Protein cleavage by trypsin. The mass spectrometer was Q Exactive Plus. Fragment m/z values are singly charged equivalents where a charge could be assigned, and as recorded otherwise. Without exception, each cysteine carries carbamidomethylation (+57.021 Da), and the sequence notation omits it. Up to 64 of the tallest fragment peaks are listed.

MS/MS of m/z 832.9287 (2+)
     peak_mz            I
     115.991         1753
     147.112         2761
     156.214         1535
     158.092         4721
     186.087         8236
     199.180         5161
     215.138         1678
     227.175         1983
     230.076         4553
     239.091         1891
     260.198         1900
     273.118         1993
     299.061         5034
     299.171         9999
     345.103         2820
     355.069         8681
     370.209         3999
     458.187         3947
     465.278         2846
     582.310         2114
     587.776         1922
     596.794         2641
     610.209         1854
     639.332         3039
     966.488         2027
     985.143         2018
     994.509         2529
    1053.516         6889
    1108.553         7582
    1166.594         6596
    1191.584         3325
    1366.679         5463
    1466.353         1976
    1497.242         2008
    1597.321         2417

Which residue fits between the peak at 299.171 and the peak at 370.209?
Gap 71.038: alanine (A), residue mass 71.037.

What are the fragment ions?
y1 (147.11), a2 (158.09), b2 (186.09), y2 (260.20), b3 (299.17), b4 (370.21), y8 (966.49), y9 (1053.52), y10 (1166.59), y12 (1366.68)

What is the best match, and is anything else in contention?
NAIAELSTAEQNYLK 0.99

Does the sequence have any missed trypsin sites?
No site was missed.